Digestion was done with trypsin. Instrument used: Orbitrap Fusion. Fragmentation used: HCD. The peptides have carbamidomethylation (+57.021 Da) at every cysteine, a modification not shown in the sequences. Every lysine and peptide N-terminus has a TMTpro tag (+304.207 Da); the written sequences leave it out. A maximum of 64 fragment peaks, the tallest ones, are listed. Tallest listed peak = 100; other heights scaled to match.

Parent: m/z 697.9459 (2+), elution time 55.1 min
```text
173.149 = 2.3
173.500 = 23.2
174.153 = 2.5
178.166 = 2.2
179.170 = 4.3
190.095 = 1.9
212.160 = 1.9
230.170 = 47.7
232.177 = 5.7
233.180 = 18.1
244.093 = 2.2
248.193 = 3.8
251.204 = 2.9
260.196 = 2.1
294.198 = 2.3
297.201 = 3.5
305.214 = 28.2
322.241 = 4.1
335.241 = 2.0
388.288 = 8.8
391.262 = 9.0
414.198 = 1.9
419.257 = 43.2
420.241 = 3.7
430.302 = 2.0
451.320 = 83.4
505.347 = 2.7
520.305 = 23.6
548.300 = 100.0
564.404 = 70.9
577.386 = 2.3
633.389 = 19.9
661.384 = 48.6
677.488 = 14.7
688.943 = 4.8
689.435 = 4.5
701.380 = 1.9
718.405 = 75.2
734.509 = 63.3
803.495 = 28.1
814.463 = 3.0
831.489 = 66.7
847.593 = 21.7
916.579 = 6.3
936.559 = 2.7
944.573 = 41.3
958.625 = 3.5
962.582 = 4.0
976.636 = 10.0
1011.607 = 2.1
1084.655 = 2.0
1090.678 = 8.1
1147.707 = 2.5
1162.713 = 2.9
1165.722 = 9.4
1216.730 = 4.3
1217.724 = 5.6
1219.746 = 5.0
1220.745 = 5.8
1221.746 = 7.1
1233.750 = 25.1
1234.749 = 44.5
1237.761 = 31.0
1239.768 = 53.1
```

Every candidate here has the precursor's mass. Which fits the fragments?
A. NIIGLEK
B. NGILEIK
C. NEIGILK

It is C, NEIGILK. A count of matched b and y ions gives 4 for A, 6 for B and 12 for C.

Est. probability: 99%
Explained peaks: 451.320 -> y1 | 564.404 -> y2 | 677.488 -> y3 | 734.509 -> y4 | 847.593 -> y5 | 976.636 -> y6 | 419.257 -> b1 | 548.300 -> b2 | 661.384 -> b3 | 718.405 -> b4 | 831.489 -> b5 | 944.573 -> b6 | 958.625 -> y6-H2O | 701.380 -> b4-NH3 | 814.463 -> b5-NH3 | 391.262 -> a1 | 520.305 -> a2 | 633.389 -> a3 | 803.495 -> a5 | 916.579 -> a6 | 688.943 -> precursor-H2O++ | 689.435 -> precursor-NH3++ | 305.214 -> intact tag